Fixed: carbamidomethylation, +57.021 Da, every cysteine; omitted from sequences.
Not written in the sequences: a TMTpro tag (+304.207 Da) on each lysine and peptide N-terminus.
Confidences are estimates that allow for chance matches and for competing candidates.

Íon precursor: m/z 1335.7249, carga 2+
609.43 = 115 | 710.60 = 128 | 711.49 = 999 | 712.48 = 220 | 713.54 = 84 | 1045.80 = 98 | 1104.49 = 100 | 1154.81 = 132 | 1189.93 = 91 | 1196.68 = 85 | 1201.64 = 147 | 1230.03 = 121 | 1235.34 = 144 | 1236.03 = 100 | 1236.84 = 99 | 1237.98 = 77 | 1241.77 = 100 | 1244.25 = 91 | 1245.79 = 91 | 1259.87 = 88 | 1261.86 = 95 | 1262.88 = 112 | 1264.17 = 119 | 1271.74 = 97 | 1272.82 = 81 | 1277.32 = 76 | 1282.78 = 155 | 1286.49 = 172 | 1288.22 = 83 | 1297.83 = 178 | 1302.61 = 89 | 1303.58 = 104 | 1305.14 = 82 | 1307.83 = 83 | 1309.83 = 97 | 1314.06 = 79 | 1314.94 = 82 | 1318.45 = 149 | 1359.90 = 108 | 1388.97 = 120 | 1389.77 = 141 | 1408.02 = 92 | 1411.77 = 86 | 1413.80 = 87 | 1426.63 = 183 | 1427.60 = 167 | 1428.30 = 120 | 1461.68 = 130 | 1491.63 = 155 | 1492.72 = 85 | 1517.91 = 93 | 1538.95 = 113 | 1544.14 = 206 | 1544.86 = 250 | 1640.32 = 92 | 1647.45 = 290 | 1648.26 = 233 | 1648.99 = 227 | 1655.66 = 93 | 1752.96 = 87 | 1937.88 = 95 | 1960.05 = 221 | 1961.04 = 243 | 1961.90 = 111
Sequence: LEQEIQTLESEESQISAK
Est. probability: 60%
Matched peaks: 609.43 (y3), 1045.80 (b6), 1241.77 (b8-H2O), 1259.87 (b8), 1282.78 (y9), 1411.77 (y10)

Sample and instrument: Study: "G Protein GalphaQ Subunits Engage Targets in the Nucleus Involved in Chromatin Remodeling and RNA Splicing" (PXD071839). Organism of origin: Homo sapiens. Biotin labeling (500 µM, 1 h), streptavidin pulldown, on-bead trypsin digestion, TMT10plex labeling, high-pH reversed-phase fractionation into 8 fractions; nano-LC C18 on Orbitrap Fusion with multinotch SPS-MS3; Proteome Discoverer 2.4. Conditions of this sample: strain: HEK293A; material: cells; extract: streptavidin pulldown of biotinylated proteins; multiplexed conditions: Galphaq(Q209L)-TurboID, Galphaq(wild type)-TurboID, TurboID-CaaX control. Enzymatic digestion was performed using trypsin. Instrument used: Orbitrap Fusion. Fragmentation used: CID. Fragments were measured at unit resolution, so match them within 0.5 m/z.